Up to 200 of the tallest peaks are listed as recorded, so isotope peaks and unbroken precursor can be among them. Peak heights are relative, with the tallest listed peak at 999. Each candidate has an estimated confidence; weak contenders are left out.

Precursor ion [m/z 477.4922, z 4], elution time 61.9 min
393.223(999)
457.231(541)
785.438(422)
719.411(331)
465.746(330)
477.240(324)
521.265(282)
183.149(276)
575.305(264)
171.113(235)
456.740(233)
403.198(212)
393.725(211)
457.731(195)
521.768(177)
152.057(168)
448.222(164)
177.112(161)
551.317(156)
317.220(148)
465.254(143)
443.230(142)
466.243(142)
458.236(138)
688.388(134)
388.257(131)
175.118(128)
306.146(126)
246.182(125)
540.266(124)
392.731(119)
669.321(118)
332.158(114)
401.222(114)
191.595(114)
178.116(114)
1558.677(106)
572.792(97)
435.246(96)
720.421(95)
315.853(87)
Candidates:
* KRDPN(+0.98)GPFQM(+15.99)PAYAAVK (confidence 0.85)
Precursor error: -0.5 ppm
Explained intensity: 34%
Bonds covered: 7 of 16
From protein: Leucine/isoleucine/valine transporter subunit, periplasmic-binding component of ABC superfamily (livK1, Q1LKG9)
Residues: 298-314
Protein's organism: Cupriavidus metallidurans
Neutral mass: 1905.940 Da
Order not fixed by the main ion series: K1-F8, P11-A12, V16-K17
Matched peaks: 246.18: y2, 306.15: int(AYA), 317.22: y3, 388.26: y4, 403.20: int(PAYA), 448.22: b8-H2O²⁺, 457.23: b8²⁺, 457.73: b8²⁺+i, 458.24: b8²⁺+2i, 521.27: b9²⁺, 521.77: b9²⁺+i, 551.32: y5, 719.41: y7, 720.42: y7+i

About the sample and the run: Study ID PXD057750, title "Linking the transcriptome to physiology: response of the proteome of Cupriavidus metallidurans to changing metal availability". Source species: Cupriavidus metallidurans CH34. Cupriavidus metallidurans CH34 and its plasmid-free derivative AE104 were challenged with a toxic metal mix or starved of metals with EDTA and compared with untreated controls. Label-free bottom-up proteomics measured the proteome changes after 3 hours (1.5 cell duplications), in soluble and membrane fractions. The sample: medium: Tris-buffered mineral salt medium with sodium gluconate. The digesting enzyme was trypsin. Data were collected with HCD fragmentation on Orbitrap Exploris 480.